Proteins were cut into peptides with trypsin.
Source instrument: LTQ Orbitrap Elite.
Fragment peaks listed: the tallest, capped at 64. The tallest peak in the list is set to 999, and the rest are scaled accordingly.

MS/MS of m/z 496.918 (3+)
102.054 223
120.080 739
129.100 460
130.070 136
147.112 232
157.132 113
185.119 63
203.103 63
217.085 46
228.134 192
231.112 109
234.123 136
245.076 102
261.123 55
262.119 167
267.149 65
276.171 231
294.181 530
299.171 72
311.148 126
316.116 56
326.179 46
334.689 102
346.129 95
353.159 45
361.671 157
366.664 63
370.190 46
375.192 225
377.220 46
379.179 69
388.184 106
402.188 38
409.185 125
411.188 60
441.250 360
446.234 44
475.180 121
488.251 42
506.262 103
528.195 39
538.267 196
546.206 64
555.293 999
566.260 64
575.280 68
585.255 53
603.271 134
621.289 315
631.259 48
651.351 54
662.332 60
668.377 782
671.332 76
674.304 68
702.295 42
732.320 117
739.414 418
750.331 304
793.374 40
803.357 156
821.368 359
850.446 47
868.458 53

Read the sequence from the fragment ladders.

The precursor has m/z 496.918 and charge 3+, which gives a neutral mass of 1487.732 Da.

y ions: C-terminus first, starting mass water plus a proton (19.018):
y1 147.112: +128.094 = K
y2 294.181: +147.069 = F
y3 441.250: +147.069 = F
y4 555.293: +114.043 = N
y5 668.377: +113.084 = L/I
y6 739.414: +71.037 = A
y7 868.458: +129.044 = E
From: last y ion; to: whole peptide (MH+); difference: 620.28 = an unresolved gap

b series, reading in from the N-terminus, initial value a proton (1.007):
b2 276.171: +275.164 = a gap consistent with F + K
b3 377.220: +101.049 = T
b4 506.262: +129.042 = E
b5 621.289: +115.027 = D
b6 750.331: +129.042 = E
b7 821.368: +71.037 = A

Sequence with mass gaps: [275.164 Da]TEDEALNFFK. L = Leu or Ile.

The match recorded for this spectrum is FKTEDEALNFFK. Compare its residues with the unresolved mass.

- FK: calculated 275.163, observed 275.164
Total: 1487.730 Da calculated, 1487.732 Da from the precursor.

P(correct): 0.99
Fragment matches: y(1) 147.112 | y(2) 294.181 | y(3) 441.250 | y(4) 555.293 | y(5) 668.377 | y(5)²⁺ 334.689 | y(6) 739.414 | y(7) 868.458 | y(11)²⁺ 671.332 | b(2) 276.171 | b(3) 377.220 | b(4) 506.262 | b(5) 621.289 | b(5)²⁺ 311.148 | b(6) 750.331 | b(7) 821.368 | b(7)²⁺ 411.188 | y(4)-NH3 538.267 | y(5)-NH3 651.351 | y(5)-NH3²⁺ 326.179 | y(7)-H2O 850.446 | y(11)-H2O²⁺ 662.332 | b(4)-H2O 488.251 | b(6)-H2O 732.320 | b(6)-H2O²⁺ 366.664 | b(7)-H2O 803.357 | a(7) 793.374 | int. LN 228.134 | int. NF-CO 234.123 | int. ED 245.076 | int. NF 262.119 | int. ALN 299.171 | int. DEA 316.116 | int. NFF 409.185 | imm. E 102.054 | imm. F 120.080